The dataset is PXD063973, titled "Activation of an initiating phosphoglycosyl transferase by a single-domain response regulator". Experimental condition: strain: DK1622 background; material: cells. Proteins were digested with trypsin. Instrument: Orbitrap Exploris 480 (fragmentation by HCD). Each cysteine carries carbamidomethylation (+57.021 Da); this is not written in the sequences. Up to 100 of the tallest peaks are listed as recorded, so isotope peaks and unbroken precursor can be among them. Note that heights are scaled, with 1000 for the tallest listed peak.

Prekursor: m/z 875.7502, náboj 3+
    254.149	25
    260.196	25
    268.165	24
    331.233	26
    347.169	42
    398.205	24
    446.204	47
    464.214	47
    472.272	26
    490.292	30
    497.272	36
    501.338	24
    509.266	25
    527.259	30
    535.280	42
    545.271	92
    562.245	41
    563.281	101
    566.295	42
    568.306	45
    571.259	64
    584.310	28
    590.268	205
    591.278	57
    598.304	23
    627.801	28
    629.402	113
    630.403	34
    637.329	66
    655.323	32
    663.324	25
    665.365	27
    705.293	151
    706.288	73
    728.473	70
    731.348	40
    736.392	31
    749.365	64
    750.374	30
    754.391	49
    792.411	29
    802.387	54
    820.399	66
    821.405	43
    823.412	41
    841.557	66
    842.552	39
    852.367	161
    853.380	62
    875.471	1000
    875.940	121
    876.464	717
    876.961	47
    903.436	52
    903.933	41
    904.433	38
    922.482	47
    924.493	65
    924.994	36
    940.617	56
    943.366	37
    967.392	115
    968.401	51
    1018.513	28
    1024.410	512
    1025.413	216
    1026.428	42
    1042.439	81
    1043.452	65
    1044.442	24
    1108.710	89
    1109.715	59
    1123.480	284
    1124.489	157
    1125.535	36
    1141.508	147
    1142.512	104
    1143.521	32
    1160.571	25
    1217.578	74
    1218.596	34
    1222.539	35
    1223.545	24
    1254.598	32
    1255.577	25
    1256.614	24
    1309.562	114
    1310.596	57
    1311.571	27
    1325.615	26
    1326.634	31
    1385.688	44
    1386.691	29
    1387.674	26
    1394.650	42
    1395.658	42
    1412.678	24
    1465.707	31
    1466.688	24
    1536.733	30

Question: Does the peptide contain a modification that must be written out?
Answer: Yes, modified as follows: deamidation on N21.

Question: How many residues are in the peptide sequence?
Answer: Its length is 26 residues.

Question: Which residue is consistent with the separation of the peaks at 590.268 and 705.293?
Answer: Here the gap is 115.025, a match for asparagine (N) with deamidation with its residue mass of 115.027.

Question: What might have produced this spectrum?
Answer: GTSFAVWAPTAAGVSVVGDFN[Deamidated]GWDGR
Probability correct: 0.98
Alternatives: none

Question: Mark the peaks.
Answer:
347.169 → y3
590.268 → y5
705.293 → y6
852.367 → y7
967.392 → y8
1024.410 → y9
1123.480 → y10
562.245 → y10(2+)
1222.539 → y11
1309.562 → y12
1536.733 → y15
903.436 → y18(2+)
464.214 → b5
563.281 → b6
749.365 → b7
820.399 → b8
1018.513 → b10
1160.571 → b12
1217.578 → b13
446.204 → b5-18
545.271 → b6-18
731.348 → b7-18
802.387 → b8-18
1385.688 → b15-18
398.205 → PTAAG internal
497.272 → PTAAGV internal
750.374 → b7 iso1
821.405 → b8 iso1
903.933 → y18(2+) iso1
904.433 → y18(2+) iso2
968.401 → y8 iso1
1025.413 → y9 iso1
1124.489 → y10 iso1
1223.545 → y11 iso1
1386.691 → b15-18 iso1

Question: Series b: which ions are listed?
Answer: b5, b6, b7, b8, b10, b12 and b13.

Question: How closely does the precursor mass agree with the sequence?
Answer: The calculated m/z equals 875.7505; accordingly, the error equals -0.3 ppm.

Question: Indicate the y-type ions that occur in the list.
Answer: y3, y5, y6, y7, y8, y9, y10, y11, y12, y15 and y18.

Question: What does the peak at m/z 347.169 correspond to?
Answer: Peak m/z 347.169 -> y3: the last 3 residues (DGR), charge 1+.